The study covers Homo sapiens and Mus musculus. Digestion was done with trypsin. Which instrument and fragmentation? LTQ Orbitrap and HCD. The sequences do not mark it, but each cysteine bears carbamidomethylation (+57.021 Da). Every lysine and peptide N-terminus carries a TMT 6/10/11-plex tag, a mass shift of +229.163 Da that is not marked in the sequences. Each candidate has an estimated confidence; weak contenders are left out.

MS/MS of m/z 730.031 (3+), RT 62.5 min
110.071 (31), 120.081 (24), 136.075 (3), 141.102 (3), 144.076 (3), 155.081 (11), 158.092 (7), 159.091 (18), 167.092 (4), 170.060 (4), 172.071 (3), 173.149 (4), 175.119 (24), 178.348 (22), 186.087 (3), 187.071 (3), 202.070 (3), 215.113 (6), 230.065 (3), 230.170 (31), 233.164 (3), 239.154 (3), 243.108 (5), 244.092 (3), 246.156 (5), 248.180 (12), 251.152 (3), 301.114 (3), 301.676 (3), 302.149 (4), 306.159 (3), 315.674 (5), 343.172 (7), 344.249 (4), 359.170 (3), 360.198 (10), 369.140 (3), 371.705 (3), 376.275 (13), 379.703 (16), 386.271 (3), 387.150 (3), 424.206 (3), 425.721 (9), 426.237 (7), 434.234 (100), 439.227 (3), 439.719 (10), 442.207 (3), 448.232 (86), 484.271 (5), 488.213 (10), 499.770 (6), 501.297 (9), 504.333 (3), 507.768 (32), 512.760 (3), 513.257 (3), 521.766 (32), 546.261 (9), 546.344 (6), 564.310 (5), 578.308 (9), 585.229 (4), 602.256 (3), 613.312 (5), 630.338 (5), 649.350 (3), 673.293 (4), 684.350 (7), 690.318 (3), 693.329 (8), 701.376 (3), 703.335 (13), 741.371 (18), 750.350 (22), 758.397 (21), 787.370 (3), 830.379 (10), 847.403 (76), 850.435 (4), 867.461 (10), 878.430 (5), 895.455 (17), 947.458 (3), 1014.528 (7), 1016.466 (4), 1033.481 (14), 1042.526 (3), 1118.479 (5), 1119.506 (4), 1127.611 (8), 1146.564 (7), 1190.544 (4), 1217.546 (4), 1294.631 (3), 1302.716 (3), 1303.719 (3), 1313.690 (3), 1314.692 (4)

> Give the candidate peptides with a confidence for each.
RDEAGHFLWPGFGENAR - 99%

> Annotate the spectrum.
175.12 → y(1)
246.16 → y(2)
360.20 → y(3)
546.26 → y(5)
693.33 → y(6)
750.35 → y(7)
847.40 → y(8)
424.21 → y(8)^2+
1033.48 → y(9)
1146.56 → y(10)
386.27 → b(1)
501.30 → b(2)
251.15 → b(2)^2+
630.34 → b(3)
315.67 → b(3)^2+
701.38 → b(4)
758.40 → b(5)
379.70 → b(5)^2+
895.46 → b(6)
448.23 → b(6)^2+
1042.53 → b(7)
521.77 → b(7)^2+
578.31 → b(8)^2+
850.44 → b(13)^2+
158.09 → y(1)-NH3
343.17 → y(3)-NH3
830.38 → y(8)-NH3
484.27 → b(2)-NH3
613.31 → b(3)-NH3
684.35 → b(4)-NH3
741.37 → b(5)-NH3
878.43 → b(6)-NH3
439.23 → b(6)-H2O^2+
439.72 → b(6)-NH3^2+
512.76 → b(7)-H2O^2+
513.26 → b(7)-NH3^2+
867.46 → a(6)
1014.53 → a(7)
155.08 → internal-PG
186.09 → internal-NA
187.07 → internal-GE
244.09 → internal-EN
301.11 → internal-GEN
302.15 → internal-PGF
359.17 → internal-PGFG
488.21 → internal-PGFGE
602.26 → internal-PGFGEN
110.07 → immonium H
120.08 → immonium F
159.09 → immonium W
230.17 → cleaved tag

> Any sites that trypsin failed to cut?
1, after R1.

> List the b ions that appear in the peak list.
b1, b2, b3, b4, b5, b6, b7, b8 and b13.

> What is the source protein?
Phosphoenolpyruvate carboxykinase [GTP], mitochondrial (PCK2, Q16822, Homo sapiens), residues 537 to 553.